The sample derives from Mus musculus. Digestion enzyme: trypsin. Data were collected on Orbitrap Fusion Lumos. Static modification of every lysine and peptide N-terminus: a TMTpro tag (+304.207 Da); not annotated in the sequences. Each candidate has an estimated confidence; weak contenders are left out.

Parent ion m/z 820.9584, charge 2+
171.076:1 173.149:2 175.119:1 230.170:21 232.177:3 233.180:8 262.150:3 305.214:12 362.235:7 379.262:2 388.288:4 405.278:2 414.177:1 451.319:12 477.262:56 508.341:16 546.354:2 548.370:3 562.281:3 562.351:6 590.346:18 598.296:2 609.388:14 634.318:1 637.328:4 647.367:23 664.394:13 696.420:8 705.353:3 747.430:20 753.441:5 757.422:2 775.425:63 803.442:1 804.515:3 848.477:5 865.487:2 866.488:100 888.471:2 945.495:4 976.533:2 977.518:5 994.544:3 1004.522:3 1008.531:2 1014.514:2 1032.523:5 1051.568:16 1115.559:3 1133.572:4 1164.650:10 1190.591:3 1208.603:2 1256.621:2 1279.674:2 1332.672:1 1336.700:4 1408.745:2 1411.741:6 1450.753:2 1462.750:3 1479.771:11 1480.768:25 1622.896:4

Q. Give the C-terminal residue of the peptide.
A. Lysine (K).

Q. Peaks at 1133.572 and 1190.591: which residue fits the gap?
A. They sit 57.019 apart, and that matches glycine (G) (residue mass 57.021).

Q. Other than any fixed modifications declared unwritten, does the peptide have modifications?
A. Yes, as follows: oxidation on P6.

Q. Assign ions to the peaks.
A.
ion	m/z
internal P(+15.99)G	171.076
tag ion	305.214
b1	362.235
y1	451.319
b2	477.262
y2	508.341
a3	562.351
b3	590.346
y3	609.388
b4	647.367
y4	696.420
a5	747.430
y5	753.441
b5-H2O	757.422
b5	775.425
y6-H2O	848.477
y6	866.488
b6	888.471
b7	945.495
y7-H2O	976.533
y7-NH3	977.518
y7	994.544
b8-H2O	1014.514
b8	1032.523
y8	1051.568
b9-H2O	1115.559
b9	1133.572
y9	1164.650
b10	1190.591
y10	1279.674

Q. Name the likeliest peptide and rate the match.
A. GDIGQP(+15.99)GSTGK 0.90

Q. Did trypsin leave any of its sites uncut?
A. Missed cleavages: none.